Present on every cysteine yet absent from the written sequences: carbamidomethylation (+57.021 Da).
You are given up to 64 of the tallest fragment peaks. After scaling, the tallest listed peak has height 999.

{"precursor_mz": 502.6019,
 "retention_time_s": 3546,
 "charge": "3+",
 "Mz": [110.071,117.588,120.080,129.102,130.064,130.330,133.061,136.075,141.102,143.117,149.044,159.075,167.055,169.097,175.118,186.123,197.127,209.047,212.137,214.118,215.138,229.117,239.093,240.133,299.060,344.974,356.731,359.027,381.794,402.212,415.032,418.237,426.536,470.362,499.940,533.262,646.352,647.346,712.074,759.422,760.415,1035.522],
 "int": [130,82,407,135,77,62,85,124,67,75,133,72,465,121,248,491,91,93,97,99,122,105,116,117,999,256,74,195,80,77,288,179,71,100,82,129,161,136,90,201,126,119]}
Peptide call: NVGTVEFLLDKDR (99%)
Modifications: none | Chemical formula: C66H108N18O22 | Calculated monoisotopic mass: 1504.7886 Da | Bond coverage: 7 of 12 | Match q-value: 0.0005 | Protein match: Biotin carboxylase (accC, A0A0K2GCB2) | Organism: Nitrospira moscoviensis | Precursor neutral mass: 1504.784 Da | Order not fixed by the main ion series: N1-V2, G3-V5, E6-F7, K11-D12
Peak assignments: y1 175.118, y3 418.237, y4 533.262, y5 646.352, y6 759.422, y8 1035.522, b2 214.118, a2 186.123, immonium F 120.080

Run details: Species of origin: Nitrospira moscoviensis. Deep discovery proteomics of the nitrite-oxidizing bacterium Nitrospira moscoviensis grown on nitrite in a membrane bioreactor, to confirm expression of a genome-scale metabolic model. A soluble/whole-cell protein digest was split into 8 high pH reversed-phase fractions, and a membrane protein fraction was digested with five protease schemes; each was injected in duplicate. Recorded for this sample: run type: fraction series; strain: M-1; genome: NZ_CP011801.1; material: cells; medium: NOB mineral salts medium with nitrite; setting: membrane bioreactor, steady state; extract: soluble protein fraction, high pH reversed-phase fractionated; fraction: high pH fraction 5. Digested with trypsin. MS instrument: Q Exactive.